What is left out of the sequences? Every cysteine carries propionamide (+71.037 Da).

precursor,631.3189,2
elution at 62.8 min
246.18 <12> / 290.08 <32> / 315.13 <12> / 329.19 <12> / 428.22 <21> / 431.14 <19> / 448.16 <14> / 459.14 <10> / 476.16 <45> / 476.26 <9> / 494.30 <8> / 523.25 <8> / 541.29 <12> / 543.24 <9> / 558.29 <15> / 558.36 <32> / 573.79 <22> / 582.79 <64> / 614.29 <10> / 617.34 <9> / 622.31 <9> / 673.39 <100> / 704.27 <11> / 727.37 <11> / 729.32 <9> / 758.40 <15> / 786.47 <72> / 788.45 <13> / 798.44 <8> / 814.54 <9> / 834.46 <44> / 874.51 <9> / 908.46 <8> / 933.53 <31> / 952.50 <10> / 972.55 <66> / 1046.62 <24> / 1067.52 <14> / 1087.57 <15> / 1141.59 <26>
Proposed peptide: CDWIDQAIVK
Est. probability: 0.99
Precursor error: +4.7 ppm | Backbone bonds with an ion: 6 of 9 | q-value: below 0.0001 | Protein's organism: Homo sapiens
Fragment matches: 673.39 -> y6, 786.47 -> y7, 972.55 -> y8, 476.16 -> b3, 558.36 -> y5, 290.08 -> b2, 428.22 -> internal IDQA, 1087.57 -> y9, 448.16 -> a3, 246.18 -> y2, 315.13 -> internal DQA, 704.27 -> b5, 622.31 -> precursor-18^2

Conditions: The sample originates from Homo sapiens. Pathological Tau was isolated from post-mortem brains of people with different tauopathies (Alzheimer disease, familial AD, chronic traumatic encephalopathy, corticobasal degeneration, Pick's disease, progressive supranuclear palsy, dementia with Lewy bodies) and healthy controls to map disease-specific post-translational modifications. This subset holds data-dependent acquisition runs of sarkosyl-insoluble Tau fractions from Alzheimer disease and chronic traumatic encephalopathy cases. Conditions of this sample: material: cerebral cortex; clinical group: chronic traumatic encephalopathy; extract: sarkosyl-insoluble fraction. Cleaved with trypsin. Instrument = timsTOF Pro.